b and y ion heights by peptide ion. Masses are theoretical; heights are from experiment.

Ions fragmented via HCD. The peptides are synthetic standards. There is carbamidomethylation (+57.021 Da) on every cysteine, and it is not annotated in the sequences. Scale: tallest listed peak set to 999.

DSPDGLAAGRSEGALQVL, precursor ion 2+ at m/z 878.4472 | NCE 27
132.102 166 y1
203.066 67 b2
231.170 466 y2
359.229 266 y3
472.167 133 b5
472.313 100 y4
585.251 533 b6
642.794 566 b14++
656.289 300 b7
671.378 133 y14++
699.336 566 b15++
727.326 233 b8
763.366 999 b16++
777.418 599 y16++
784.347 67 b9
812.900 666 b17++
820.934 133 y17++
940.448 133 b10
972.547 67 y9
1027.480 67 b11
1029.569 466 y10
1100.606 400 y11
1156.523 233 b12
1171.643 599 y12
1213.544 100 b13
1284.582 333 b14
1341.749 67 y14
1397.666 500 b15
1525.724 100 b16

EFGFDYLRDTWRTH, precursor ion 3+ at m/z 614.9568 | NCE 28
156.077 50 y1
257.124 20 y2
277.118 60 b2
300.156 10 y4++
334.140 20 b3
350.680 70 y5++
413.226 30 y3
486.244 120 y7++
542.786 180 y8++
599.305 50 y4
624.318 430 y9++
681.831 909 y10++
700.353 30 y5
755.365 190 y11++
783.876 999 y12++
815.379 20 y6
857.410 60 y13++

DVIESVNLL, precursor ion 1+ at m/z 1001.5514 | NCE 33
215.103 999 b2
245.186 70 y2
328.187 949 b3
359.229 40 y3
457.229 549 b4
544.261 330 b5
643.330 80 b6
757.373 60 b7
870.457 170 b8